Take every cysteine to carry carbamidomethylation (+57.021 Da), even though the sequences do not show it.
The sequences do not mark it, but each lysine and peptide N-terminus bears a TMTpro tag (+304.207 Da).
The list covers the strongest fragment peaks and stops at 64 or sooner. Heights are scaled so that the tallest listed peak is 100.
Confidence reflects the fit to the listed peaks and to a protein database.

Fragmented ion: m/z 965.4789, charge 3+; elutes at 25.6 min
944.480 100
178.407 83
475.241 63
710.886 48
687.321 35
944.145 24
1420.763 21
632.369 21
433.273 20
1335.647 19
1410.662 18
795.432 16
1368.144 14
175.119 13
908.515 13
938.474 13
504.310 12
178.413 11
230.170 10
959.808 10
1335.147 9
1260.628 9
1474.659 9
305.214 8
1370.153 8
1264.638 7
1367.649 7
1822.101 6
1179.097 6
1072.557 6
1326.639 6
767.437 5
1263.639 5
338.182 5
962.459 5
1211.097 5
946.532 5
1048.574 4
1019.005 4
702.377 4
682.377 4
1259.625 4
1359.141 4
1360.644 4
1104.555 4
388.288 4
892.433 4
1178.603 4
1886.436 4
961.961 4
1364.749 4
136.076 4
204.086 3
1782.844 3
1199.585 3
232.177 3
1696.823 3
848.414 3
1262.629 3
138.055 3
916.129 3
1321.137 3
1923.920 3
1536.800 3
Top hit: QAQYLGM[Oxidation]SCDGPFKPDHYR [almost certain, 99%]
Elemental formula: C115[13C]14H194N30[15N]4O37S2; Monoisotopic mass: 2893.4137 Da; Error: +0.4 ppm; Explained intensity: 48%; Backbone bonds with an ion: 13 of 18; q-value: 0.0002; Precursor neutral mass: 2893.415 Da; Order not shown by the fragments: G6-M7, C9-D10, P12-K14, P15-D16
Peak labels: 136.076 -> imm. Y, 175.119 -> y1, 305.214 -> intact tag, 338.182 -> y2, 433.273 -> b1, 475.241 -> y3, 504.310 -> b2, 632.369 -> b3, 682.377 -> y8^2, 687.321 -> y5, 702.377 -> y9-17^2, 710.886 -> y9^2, 767.437 -> a4, 795.432 -> b4, 848.414 -> y11^2, 908.515 -> b5, 944.145 -> parent-64^3, 959.808 -> parent-17^3, 1048.574 -> b7-64, 1104.555 -> b14^2, 1410.662 -> b10-64, 1420.763 -> y9, 1474.659 -> b10, 1782.844 -> y12

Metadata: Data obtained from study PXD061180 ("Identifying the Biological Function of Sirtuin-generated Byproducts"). Sample source (organism): Homo sapiens. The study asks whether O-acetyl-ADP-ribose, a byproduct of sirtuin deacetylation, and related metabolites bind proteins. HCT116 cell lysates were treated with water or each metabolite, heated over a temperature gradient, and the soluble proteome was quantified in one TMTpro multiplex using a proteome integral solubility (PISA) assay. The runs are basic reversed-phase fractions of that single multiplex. Sample details: strain: HCT116; material: cell lysate; extract: soluble fraction after 48-58 °C heat gradient; multiplexed treatments: water control, O-acetyl-ADP-ribose, ADP-ribose, nicotinamide, NAD, AMP (1 mM each). The protein sample was treated with trypsin for digestion. Precursors were fragmented using HCD; instrument: Orbitrap Fusion Lumos.